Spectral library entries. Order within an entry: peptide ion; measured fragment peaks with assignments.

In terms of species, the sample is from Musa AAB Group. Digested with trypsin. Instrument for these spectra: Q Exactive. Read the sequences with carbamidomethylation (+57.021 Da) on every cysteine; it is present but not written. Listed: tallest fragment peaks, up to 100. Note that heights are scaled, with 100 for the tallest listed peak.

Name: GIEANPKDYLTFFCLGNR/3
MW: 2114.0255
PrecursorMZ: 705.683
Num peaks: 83
147.112 21
155.081 11
157.132 7
159.091 41
165.102 12
169.096 10
171.113 33 b2
175.118 40 y1
183.112 11
185.128 9
187.143 16
197.128 16
199.180 92
200.156 20
201.123 22
203.119 8
211.144 9
213.159 21
215.138 19
215.679 7
217.136 9
221.127 9
226.136 23
227.174 58
228.132 10
233.164 17
242.165 21
243.133 12
252.460 9
260.104 8
261.160 10
266.149 10
267.149 10
268.165 14
286.141 9
311.662 11
346.183 48 y3
355.236 14
412.256 64
435.192 11
459.266 54 y4
468.276 11
479.037 11
511.755 22
524.244 17
525.268 53 internal-YLTF
541.336 12
619.297 91 y5
622.539 11
643.332 12
662.349 15
678.857 12
700.368 16
718.388 15
723.334 11
724.373 13
726.379 14
735.405 57
741.337 22
762.450 12
763.354 13
764.393 12
766.367 100 y6
773.936 14
782.923 13
785.854 14
835.394 20
854.418 21
862.490 13
879.407 18
913.442 49 y7
925.470 15
926.452 19
947.481 13
1014.483 46 y8
1022.515 23
1023.517 35
1081.673 39
1100.535 19
1127.567 16 y9
1185.591 18 b11-NH3
1327.573 14
2154.959 15
Assignment confidence: near certain, 99%

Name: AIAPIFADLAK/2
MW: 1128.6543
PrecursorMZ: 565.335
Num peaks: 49
84.081 4 imm(K-NH3)
86.097 50 imm(L/I)
120.081 4 imm(F)
129.102 6 y1-H2O
130.086 4 y1-NH3
141.102 12 internal-AP-CO
147.112 9 y1
157.133 100 a2
169.097 17 internal-AP
183.149 47 internal-PI-CO
185.128 97 b2
195.113 2
200.139 2 y2-H2O
201.173 1
211.144 23 internal-PI
218.150 7 y2
256.165 13 b3
261.160 1 internal-IF
282.181 5 internal-IAP
300.156 3 internal-ADL
331.234 8 y3
332.228 2
334.139 7 internal-FAD
353.217 1 b4
358.211 5 internal-PIF
371.193 3 internal-ADLA
419.228 1
429.249 4 internal-APIF
437.755 35 y8^2
446.261 6 y4
447.216 3
473.275 4 y9^2
490.263 1
498.269 2
517.297 11 y5
518.248 4
526.262 2
544.276 11 internal-PIFAD
615.312 3
629.359 2
657.361 4 internal-PIFADL
664.365 45 y6
700.397 2
728.398 4
777.449 17 y7
779.445 2
874.501 32 y8
945.537 16 y9
947.527 2
Assignment confidence: near certain, 99%

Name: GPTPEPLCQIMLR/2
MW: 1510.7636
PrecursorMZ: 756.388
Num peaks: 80
110.071 16
120.081 61
127.086 30 a2
129.102 25
130.065 7
133.043 5 imm(C(cam))
136.075 51
147.112 7
155.081 51 b2
157.133 5
159.105 26
169.097 4
171.112 8
175.119 43 y1
181.097 23
183.149 9
185.147 11
187.143 6
190.053 6
191.118 5
199.115 47
200.139 21
201.122 5
210.123 16
211.118 31
212.103 100
215.139 9
227.110 57
228.134 24 a3
233.164 5
242.150 4
244.165 7
256.128 41 b3
260.794 5
284.195 6
285.157 6
288.201 9 y2
310.140 7 internal-TPE-H2O
317.190 6
325.187 45
328.149 5 internal-TPE
351.415 4
373.151 5
383.227 7
403.216 5
419.240 6 y3
454.226 8
464.211 9 b5-H2O
482.209 7
490.243 20
515.780 49 y8^2
532.325 5 y4
568.437 5
605.264 6
628.823 24 y10^2
659.308 5
661.854 13
662.356 16
670.347 8 y11-H2O^2
687.835 5
696.347 6
706.316 6
752.890 8
789.380 5
820.410 15 y6
821.328 8
882.936 7
930.482 5
933.490 8 y7
944.503 5
945.497 6
998.525 62
1000.516 6
1030.537 95 y8
1032.539 25
1112.587 6
1128.412 6
1159.589 7 y9
1256.650 52 y10
1358.672 9
Assignment confidence: near certain, 99%